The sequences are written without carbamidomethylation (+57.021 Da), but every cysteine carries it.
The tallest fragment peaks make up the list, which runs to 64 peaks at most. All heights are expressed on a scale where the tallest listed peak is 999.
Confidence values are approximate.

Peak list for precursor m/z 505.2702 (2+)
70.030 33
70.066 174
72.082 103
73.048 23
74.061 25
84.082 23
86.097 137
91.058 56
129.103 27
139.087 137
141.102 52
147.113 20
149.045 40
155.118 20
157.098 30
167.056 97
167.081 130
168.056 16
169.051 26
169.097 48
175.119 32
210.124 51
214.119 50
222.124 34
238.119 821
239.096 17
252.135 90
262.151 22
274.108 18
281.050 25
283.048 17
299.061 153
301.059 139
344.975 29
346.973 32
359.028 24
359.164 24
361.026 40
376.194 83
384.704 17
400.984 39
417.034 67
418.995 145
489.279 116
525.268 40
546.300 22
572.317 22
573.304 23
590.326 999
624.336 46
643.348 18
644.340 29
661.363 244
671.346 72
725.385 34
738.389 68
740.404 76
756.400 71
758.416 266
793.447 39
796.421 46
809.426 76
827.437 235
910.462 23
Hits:
  VNATVGSSFK - 0.90
PTMs: none; Elemental formula: C44H72N12O15; Monoisotopic mass: 1008.5240 Da; Precursor mass error: +1.8 ppm; Intensity explained: 8%; Bond coverage: 6 of 9; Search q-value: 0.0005
Explained peaks:
147.113  y1+
525.268  y5+
624.336  y6+
725.385  y7+
796.421  y8+
910.462  y9+
214.119  b2+
129.103  y1-H2O+
72.082  immonium V
74.061  immonium T
84.082  immonium K-NH3

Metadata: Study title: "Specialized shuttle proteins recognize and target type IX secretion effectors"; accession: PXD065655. The origin of the sample is Flavobacterium johnsoniae. Conditions of this sample: strain: CJ1827 (streptomycin-resistant derivative of ATCC 17061); material: cell lysate; medium: Casitone Yeast Extract (CYE); extract: anti-GFP co-immunoprecipitation after DSSO cross-linking. Digest: trypsin. What were the spectra measured on? Q Exactive Plus. Fragment peaks have been charge-reduced to 1+ wherever their charge could be determined.